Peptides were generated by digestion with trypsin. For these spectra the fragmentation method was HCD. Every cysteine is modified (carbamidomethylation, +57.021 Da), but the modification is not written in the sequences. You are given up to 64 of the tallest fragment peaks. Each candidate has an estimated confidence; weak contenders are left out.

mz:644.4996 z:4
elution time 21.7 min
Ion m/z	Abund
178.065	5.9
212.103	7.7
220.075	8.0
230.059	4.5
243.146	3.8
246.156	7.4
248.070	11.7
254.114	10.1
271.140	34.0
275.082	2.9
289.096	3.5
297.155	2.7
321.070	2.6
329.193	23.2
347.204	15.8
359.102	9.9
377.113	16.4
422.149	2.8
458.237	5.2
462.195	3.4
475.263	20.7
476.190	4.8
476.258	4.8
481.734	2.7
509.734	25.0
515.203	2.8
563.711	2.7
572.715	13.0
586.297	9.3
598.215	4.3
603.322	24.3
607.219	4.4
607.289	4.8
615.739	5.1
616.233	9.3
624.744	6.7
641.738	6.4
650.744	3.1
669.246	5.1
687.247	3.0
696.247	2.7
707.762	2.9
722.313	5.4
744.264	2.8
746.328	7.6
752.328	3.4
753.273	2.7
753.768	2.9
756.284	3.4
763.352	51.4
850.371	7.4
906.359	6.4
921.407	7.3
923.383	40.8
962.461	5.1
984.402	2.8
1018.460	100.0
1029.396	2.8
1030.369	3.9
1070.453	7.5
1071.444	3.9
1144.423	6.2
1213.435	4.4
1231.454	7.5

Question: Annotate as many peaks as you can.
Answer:
246.156 → y2 +AR
347.204 → y3 +T
475.263 → y4 +Q
603.322 → y5 +Q
763.352 → y6 +C
923.383 → y7 +C
462.195 → y7++
1070.453 → y8 +F
248.070 → b2 +CS
377.113 → b3 +E
1029.396 → b9
515.203 → b9++
1144.423 → b10 +D
572.715 → b10++
1231.454 → b11 +S
616.233 → b11++
696.247 → b12++ +C
753.273 → b13++ +N
329.193 → y3-H2O
458.237 → y4-NH3
586.297 → y5-NH3
746.328 → y6-NH3
906.359 → y7-NH3
230.059 → b2-H2O
359.102 → b3-H2O
563.711 → b10-H2O++
1213.435 → b11-H2O
687.247 → b12-H2O++
744.264 → b13-H2O++
220.075 → a2
275.082 → int. CN
289.096 → int. CQ
321.070 → int. CC
422.149 → int. CNF
753.768 → b13++ iso1

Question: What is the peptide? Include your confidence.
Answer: {"CSEVATHDEDSCNFCCQQTAR": "99%"}
Looks chimeric with: NGVPAQDYDGPR, charge 2, m/z 644.80; its peaks: b3 271.140, y5 607.289, y6 722.313, y7 850.371, y8 921.407, y9 1018.460